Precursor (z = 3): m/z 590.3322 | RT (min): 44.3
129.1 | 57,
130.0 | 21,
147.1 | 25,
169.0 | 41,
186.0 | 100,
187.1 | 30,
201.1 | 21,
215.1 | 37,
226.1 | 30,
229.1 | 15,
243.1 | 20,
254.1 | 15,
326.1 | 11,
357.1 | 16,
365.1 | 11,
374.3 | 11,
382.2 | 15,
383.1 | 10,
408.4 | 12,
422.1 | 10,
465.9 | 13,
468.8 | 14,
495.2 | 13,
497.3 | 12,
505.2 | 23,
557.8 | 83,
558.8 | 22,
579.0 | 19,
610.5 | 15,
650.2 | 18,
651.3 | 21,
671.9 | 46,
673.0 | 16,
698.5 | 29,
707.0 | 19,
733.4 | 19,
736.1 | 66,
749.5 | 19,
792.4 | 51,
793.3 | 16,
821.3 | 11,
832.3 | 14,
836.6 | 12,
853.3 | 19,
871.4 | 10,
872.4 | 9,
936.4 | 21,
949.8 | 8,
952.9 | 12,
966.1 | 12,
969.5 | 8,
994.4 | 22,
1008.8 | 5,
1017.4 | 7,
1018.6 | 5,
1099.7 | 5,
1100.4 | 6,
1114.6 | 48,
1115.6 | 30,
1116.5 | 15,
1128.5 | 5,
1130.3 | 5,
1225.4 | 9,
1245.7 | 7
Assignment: GQIGAPMPGKVIDMKVK
Confidence: very strong, 99%
Modifications: none
Chemical formula: C78H137N21O21S2
Share of listed intensity explained: 50%
Fragment assignments: y1-H2O = 129.1, y1 = 147.1, b2-NH3 = 169.0, b2 = 186.0, y2-NH3 = 229.1, y3 = 374.3, y4 = 505.2, y10++ = 557.8, y12++ = 671.9, b14++ or y13-H2O++ = 698.5, y6 = 733.4, y14++ = 736.1, y15++ = 792.4, y7 = 832.3, y9 = 1017.4, y10 = 1114.6, y10 isotope = 1115.6, y11 = 1245.7

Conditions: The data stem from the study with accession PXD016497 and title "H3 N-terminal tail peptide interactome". The sample comes from Xenopus laevis. The sample: material: egg extract; extract: biotinylated H3.3 N-terminal tail peptide pull-down, streptavidin beads. Digest: trypsin. How were the spectra acquired? On Orbitrap Fusion, using HCD. Expect fragment mass errors of up to 0.5 m/z.